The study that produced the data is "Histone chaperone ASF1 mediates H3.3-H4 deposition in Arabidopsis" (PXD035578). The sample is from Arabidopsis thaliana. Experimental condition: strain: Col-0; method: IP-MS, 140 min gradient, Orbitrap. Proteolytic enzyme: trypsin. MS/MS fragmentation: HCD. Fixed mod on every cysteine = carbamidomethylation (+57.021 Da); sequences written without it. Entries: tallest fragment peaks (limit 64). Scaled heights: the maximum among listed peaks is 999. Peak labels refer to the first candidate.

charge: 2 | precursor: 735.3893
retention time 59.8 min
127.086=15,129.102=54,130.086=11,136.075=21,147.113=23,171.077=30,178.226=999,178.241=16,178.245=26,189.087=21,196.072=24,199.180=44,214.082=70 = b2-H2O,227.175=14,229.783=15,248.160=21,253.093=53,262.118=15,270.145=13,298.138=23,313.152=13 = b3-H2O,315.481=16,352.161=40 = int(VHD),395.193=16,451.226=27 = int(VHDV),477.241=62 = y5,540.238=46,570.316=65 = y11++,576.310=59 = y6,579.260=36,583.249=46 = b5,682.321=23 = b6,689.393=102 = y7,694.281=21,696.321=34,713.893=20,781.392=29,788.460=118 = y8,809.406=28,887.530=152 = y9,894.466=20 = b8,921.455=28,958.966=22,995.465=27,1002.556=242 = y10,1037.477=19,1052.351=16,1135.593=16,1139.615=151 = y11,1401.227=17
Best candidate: (carb)-STVHDVVLVGGSTR
Probability correct: 65%
Runners-up: anything else (35%)